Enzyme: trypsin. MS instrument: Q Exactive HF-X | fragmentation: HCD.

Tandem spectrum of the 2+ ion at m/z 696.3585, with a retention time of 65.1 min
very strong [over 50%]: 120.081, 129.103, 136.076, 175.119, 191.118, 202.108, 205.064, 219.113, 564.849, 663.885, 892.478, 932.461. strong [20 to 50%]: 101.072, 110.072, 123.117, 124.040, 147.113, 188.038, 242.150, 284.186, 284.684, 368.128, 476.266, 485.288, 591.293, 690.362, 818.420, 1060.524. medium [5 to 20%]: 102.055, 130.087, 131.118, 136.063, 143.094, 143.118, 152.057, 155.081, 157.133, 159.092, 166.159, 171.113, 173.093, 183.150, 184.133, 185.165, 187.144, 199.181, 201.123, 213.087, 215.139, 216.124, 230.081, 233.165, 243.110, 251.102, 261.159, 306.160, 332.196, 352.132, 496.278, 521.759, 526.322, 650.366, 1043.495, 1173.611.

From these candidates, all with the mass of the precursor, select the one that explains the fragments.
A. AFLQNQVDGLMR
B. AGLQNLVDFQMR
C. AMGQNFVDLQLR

Answer: A
Per candidate, the matched b and y ions number 11 for A, 3 for B and 1 for C.

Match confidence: confident
Peaks accounted for: y1 175.119, y2 306.160, y4 476.266, y5 591.293, y6 690.362, y7 818.420, y8 932.461, y9 1060.524, y10 1173.611, b2 219.113, b3 332.196, y9-NH3 1043.495, y9-H2O^2 521.759, a2 191.118, imm Q 101.072, imm F 120.081